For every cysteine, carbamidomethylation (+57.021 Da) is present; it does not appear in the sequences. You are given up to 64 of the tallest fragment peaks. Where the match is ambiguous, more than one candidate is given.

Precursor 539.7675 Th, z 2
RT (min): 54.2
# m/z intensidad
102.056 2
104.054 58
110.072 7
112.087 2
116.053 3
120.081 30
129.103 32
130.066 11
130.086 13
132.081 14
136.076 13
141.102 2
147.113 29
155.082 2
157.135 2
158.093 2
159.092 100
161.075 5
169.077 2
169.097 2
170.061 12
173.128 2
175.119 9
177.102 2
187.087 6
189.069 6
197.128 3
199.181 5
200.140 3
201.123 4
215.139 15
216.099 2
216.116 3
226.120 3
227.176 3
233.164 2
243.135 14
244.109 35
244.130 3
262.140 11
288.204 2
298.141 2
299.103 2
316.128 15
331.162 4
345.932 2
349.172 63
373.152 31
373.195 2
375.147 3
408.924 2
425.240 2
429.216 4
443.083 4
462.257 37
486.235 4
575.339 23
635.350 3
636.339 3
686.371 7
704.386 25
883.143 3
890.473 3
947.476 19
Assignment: MGWEIISDK
Probability correct: 99%
Could also be: none close
Mods: none | Elemental formula: C48H75N11O15S | Bond coverage: 8 of 8 | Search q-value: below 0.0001 | Measured neutral mass: 1077.520 Da | Residues the ladder does not order: none
Fragment annotation: {"102.06": "imm E", "104.05": "imm M", "129.10": "y_1-H2O", "130.09": "y_1-NH3", "147.11": "y_1", "159.09": "imm W", "161.08": "a_2", "173.13": "IS-CO internal", "189.07": "b_2", "199.18": "II-CO internal", "201.12": "IS internal", "215.14": "EI-CO internal", "227.18": "II internal", "243.14": "EI internal", "244.11": "GW internal", "244.13": "y_2-H2O", "262.14": "y_2", "316.13": "WE internal", "331.16": "y_3-H2O", "349.17": "y_3", "373.15": "GWE internal", "375.15": "b_3", "429.22": "WEI internal", "462.26": "y_4", "486.24": "GWEI internal", "575.34": "y_5", "686.37": "y_6-H2O", "704.39": "y_6", "890.47": "y_7", "947.48": "y_8"}

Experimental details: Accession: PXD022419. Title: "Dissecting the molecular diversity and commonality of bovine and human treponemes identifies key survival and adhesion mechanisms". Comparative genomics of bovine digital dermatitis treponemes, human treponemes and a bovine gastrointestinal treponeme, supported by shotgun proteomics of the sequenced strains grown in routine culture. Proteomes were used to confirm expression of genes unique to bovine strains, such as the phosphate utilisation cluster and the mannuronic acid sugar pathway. Experimental condition: material: cell pellet. The enzyme used for digestion was trypsin. Instrument used: Q Exactive.